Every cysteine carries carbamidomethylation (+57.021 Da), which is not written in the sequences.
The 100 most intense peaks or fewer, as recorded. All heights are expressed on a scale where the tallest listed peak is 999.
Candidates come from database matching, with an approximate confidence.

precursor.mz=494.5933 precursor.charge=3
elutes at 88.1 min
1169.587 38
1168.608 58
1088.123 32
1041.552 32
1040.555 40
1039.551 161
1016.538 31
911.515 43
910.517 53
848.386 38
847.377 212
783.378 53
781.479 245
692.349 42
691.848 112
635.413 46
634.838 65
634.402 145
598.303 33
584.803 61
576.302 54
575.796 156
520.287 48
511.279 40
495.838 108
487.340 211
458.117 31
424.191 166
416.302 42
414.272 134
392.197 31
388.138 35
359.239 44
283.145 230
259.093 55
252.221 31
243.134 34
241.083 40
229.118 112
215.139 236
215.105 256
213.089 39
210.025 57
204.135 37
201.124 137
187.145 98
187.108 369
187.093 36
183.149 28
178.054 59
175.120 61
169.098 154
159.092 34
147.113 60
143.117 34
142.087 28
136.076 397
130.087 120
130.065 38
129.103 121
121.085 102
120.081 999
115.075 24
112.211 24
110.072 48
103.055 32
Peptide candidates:
#1 VDVEEEFFALRK (very high)
Modifications: none | Precursor mass error: +1.3 ppm | Organism: Homo sapiens | Precursor neutral mass: 1480.758 Da | Stretches of unproven order: L10-R11
Peaks accounted for:
- imm F, 120.081
- imm F M+1, 121.085
- y1-H2O, 129.103
- y1-NH3, 130.087
- y1, 147.113
- a2, 187.108
- internal VE-CO, 201.124
- b2, 215.105
- internal VE, 229.118
- internal EE-H2O, 241.083
- internal EE, 259.093
- internal EEE, 388.138
- y3, 416.302
- internal EFF, 424.191
- y4, 487.340
- y8-H2O++, 511.279
- y8++, 520.287
- y9-H2O++, 575.796
- y9-H2O++ M+1, 576.302
- y9++, 584.803
- y5, 634.402
- y11++, 691.848
- y11++ M+1, 692.349
- y6, 781.479
- y7, 910.517
- y7 M+1, 911.515
- y8, 1039.551
- y8 M+1, 1040.555
- y8 M+2, 1041.552
- y9, 1168.608

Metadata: Sample source (organism): Homo sapiens. Experimental condition: treatment: SP1 motif DNA; method: label-free; reduction/alkylation: DTT and iodoacetamide. The peptides come from proteins digested with trypsin. For these spectra the fragmentation method was HCD.